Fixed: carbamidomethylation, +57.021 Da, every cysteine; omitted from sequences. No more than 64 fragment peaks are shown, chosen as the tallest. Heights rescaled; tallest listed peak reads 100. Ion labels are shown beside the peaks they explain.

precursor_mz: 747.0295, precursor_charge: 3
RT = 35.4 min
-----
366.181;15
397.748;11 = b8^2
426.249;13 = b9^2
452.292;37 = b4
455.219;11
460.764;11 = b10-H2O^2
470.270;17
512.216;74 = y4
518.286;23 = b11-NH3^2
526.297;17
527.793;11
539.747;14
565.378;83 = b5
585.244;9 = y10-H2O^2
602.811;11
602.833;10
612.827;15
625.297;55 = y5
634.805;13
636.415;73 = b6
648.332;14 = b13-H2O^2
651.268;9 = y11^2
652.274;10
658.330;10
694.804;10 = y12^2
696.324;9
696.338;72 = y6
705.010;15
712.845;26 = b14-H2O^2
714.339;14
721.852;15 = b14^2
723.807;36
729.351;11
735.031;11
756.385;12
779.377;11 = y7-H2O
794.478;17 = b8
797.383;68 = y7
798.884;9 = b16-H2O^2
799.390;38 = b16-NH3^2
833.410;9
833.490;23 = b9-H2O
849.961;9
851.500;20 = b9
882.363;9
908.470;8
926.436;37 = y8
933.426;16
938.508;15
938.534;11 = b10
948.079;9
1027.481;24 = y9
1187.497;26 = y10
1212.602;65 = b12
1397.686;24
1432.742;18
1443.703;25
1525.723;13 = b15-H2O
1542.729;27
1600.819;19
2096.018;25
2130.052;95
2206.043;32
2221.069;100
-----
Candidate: RVPVIAGTGSNCTETAIMM(+15.99)SK (0.50); alternatively RVPVIAGTGSNCTETAIM(+15.99)MSK (0.50)
Neutral mass: 2238.067 Da

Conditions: Peptides were produced with trypsin as the protease.